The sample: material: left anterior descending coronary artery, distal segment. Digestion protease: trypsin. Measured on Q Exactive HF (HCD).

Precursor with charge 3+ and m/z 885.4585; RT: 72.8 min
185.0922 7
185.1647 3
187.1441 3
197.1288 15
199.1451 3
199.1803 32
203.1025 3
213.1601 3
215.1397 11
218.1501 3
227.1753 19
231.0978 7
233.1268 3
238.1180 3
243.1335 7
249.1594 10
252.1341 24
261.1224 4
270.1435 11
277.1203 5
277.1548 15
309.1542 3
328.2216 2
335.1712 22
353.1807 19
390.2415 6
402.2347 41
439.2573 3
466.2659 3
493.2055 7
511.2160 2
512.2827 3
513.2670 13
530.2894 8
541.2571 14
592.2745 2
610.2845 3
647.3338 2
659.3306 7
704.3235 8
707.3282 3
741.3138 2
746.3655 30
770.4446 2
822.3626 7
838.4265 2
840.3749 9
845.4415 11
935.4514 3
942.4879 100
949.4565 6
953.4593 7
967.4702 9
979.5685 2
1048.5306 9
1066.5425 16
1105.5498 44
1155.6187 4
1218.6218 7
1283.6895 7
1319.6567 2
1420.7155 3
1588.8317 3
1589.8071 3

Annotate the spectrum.
185.0922 internal PS | 187.1441 internal IT-CO | 197.1288 internal VP | 199.1803 a2 | 203.1025 internal TT | 215.1397 internal IT | 218.1501 y2 | 227.1753 b2 | 231.0978 internal TE | 233.1268 internal YP-CO | 249.1594 internal IY-CO | 252.1341 internal PAT-H2O | 261.1224 internal YP | 270.1435 internal PAT | 277.1548 internal IY | 328.2216 b3 | 402.2347 y4 | 439.2573 b4-H2O | 511.2160 internal ESFF | 512.2827 y5-H2O | 513.2670 y5-NH3 | 530.2894 y5 | 541.2571 internal PVSEQ | 647.3338 internal PATTIY | 659.3306 y6 | 746.3655 y7 | 838.4265 b7 | 845.4415 y8 | 942.4879 y9 | 949.4565 b8-H2O | 967.4702 b8 | 1048.5306 b9-H2O | 1066.5425 b9 | 1105.5498 y10 | 1218.6218 y11 | 1420.7155 y13 | 1588.8317 y15

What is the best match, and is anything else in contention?
#1 IITESFFEVPATTIYPVSEQPSAK (confidence 99%)

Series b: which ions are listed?
b2, b3, b7, b8 and b9.

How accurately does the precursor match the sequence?
theoretical_mz=885.4582; error=+0.4 ppm.